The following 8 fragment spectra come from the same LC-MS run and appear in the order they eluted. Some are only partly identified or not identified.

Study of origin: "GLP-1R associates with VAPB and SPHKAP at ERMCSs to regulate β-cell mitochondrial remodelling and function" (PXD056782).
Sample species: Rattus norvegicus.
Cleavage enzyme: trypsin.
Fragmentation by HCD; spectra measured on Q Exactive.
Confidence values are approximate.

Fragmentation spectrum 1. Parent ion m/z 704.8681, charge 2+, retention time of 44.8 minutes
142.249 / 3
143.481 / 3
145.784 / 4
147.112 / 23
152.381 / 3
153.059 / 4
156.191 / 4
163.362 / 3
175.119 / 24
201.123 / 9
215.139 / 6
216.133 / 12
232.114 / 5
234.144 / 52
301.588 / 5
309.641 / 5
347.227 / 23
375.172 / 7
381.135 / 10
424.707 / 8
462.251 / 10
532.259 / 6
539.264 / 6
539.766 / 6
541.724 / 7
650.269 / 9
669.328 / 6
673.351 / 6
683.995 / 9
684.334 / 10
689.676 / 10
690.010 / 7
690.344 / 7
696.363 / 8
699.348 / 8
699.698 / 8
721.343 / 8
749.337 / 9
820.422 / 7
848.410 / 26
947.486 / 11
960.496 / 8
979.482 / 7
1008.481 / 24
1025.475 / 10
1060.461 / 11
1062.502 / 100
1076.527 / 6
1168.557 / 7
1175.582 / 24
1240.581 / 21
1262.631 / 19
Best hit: unknown

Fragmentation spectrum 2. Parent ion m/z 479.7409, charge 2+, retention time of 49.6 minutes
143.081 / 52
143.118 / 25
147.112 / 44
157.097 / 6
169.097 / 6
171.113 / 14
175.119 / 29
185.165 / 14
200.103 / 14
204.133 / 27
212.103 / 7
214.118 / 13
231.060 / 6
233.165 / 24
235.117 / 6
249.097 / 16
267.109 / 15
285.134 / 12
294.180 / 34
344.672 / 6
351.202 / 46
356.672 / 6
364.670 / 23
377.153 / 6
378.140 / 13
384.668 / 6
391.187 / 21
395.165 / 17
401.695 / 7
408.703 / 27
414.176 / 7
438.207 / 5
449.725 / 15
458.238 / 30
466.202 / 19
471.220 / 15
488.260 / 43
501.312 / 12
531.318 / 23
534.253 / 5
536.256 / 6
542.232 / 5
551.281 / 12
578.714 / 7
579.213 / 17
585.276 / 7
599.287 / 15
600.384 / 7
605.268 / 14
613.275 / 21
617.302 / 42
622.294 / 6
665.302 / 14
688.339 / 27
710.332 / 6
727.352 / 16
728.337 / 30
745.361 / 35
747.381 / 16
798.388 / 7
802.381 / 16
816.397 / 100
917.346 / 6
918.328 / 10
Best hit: no peptide assigned

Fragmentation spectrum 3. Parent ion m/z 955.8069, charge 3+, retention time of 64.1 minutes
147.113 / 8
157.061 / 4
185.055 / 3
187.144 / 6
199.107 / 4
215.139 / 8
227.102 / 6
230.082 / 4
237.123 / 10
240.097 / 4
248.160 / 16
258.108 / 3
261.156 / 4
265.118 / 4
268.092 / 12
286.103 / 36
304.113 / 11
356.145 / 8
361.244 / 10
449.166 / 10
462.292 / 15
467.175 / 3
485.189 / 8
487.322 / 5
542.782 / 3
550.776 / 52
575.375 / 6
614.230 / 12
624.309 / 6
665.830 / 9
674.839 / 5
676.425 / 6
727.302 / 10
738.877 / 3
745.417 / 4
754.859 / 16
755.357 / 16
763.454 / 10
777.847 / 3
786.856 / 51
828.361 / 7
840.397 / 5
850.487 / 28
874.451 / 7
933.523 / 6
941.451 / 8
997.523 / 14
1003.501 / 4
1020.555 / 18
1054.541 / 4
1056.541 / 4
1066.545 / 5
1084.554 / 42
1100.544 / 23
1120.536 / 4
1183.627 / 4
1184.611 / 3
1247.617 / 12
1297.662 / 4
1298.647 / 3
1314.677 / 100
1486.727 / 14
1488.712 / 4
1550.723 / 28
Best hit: no peptide assigned

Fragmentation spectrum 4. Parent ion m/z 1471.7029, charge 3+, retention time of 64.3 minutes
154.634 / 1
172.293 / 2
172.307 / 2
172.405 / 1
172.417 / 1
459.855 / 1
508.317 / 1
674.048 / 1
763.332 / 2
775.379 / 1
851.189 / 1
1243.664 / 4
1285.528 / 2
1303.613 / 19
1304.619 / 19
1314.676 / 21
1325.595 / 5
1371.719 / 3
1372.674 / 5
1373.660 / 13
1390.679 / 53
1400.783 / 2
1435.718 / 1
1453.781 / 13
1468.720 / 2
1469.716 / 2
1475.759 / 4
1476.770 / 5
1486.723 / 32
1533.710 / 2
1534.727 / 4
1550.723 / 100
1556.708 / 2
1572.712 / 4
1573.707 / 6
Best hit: no peptide assigned

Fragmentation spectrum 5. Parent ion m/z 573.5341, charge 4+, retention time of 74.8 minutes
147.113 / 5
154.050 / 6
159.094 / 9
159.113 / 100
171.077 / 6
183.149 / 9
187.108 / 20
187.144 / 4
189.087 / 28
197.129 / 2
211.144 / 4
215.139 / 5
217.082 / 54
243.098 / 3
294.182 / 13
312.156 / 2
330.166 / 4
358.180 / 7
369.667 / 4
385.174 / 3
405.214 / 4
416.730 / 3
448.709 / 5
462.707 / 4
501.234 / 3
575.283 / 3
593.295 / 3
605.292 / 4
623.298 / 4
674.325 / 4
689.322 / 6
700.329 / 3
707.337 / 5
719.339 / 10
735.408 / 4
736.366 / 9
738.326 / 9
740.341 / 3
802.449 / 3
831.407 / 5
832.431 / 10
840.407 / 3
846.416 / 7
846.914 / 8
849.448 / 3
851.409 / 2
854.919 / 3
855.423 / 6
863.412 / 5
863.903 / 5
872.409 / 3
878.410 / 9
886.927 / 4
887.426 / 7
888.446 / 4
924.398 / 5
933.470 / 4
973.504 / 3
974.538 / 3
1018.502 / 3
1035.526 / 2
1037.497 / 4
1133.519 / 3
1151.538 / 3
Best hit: no reliable match

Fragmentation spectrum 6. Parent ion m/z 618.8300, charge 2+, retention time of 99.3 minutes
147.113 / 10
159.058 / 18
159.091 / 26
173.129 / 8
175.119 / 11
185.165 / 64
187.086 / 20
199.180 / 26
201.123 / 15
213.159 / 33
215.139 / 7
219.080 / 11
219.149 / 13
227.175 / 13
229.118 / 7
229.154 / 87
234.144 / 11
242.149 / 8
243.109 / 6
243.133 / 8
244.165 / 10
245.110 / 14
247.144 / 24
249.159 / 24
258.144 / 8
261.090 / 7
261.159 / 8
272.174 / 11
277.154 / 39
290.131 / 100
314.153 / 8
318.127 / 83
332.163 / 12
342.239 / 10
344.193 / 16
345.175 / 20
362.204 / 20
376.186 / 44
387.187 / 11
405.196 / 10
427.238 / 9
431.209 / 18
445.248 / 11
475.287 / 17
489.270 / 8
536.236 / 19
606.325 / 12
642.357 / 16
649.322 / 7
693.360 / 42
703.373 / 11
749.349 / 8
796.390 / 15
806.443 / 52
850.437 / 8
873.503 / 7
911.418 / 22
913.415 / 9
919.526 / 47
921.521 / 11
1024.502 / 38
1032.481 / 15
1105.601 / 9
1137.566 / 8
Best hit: MWLLSMIQSK
How sure: very strong
Runners-up: none found
Ions assigned: 290.131 = a2, 318.127 = b2, 806.443 = y7, 919.526 = y8, 693.360 = y6, 159.091 = imm W, 345.175 = y3-NH3, 362.204 = y3, 431.209 = b3, 475.287 = y4, 344.193 = y3-H2O, 332.163 = int. LSM, 606.325 = y5, 234.144 = y2, 445.248 = int. LLSM, 147.113 = y1, 1105.601 = y9, 314.153 = int. LSM-H2O

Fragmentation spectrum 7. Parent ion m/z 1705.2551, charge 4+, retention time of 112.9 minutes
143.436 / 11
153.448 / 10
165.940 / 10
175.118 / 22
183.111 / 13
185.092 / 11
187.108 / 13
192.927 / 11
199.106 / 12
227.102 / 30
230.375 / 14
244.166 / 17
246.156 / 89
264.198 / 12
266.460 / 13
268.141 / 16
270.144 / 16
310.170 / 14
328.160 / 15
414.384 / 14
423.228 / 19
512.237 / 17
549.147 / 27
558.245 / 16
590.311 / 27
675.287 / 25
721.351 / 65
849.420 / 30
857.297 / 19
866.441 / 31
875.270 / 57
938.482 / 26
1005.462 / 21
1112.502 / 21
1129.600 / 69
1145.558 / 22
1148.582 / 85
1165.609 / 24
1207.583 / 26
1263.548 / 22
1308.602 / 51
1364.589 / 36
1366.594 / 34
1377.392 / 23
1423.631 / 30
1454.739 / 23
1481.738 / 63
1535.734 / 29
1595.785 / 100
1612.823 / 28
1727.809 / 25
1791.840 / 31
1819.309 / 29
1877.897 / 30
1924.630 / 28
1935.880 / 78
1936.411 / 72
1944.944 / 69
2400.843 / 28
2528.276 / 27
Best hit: unknown

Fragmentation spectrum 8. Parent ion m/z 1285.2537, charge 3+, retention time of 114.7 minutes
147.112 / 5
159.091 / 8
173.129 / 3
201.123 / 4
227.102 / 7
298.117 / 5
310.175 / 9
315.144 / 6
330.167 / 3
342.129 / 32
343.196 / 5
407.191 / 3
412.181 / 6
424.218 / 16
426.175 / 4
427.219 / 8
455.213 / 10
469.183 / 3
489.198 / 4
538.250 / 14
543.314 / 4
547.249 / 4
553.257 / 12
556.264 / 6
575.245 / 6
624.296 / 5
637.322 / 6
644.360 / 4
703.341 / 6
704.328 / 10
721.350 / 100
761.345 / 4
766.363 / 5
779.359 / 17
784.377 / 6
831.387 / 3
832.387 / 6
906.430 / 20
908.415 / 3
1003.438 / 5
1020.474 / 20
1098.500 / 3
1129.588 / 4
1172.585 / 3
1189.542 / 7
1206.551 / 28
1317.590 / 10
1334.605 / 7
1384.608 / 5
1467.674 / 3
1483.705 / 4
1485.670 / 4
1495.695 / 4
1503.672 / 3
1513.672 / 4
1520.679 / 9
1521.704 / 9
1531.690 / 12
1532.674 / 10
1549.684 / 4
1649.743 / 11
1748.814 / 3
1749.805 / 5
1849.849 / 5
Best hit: no reliable match